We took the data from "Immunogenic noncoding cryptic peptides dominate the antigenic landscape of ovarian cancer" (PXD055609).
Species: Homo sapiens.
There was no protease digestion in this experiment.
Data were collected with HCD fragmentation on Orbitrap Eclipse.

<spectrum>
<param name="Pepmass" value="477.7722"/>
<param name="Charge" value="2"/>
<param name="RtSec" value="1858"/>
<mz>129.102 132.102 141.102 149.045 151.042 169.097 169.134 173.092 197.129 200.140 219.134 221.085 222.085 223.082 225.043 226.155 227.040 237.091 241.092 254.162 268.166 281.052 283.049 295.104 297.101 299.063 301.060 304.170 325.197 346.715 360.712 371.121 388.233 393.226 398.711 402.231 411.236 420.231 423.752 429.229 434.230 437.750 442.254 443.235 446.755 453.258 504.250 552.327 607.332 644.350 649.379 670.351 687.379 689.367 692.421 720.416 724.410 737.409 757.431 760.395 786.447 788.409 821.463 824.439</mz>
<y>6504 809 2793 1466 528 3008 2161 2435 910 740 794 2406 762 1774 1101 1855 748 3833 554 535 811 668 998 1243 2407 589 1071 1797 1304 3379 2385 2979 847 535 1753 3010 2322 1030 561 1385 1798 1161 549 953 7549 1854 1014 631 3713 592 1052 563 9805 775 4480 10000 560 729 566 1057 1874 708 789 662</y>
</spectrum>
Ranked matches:
  APVPRSQSL	99%
Molecular formula: C41H71N13O13; Calculated monoisotopic mass: 953.5294 Da; Mass error: +0.4 ppm; Share of listed intensity explained: 19%; Bonds covered: 6 of 8; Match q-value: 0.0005; Protein: Misshapen-like kinase 1 (MINK1, Q8N4C8); Protein's organism: Homo sapiens; Neutral mass: 953.530 Da; Order not shown by the fragments: P4-R5, S6-Q7
Fragment annotation: 132.10 y1 | 141.10 a2 | 169.10 b2 | 219.13 y2 | 268.17 b3 | 434.23 y4 | 442.25 y8++ | 670.35 y6-NH3 | 687.38 y6 | 786.45 y7
Looks chimeric with: APRQPGLM(ox)A, charge 2, m/z 478.75; its peaks: 237.09 y2 | 325.20 b3 | 453.26 b4 | 504.25 y5 | 607.33 b6 | 720.42 b7 | 788.41 y7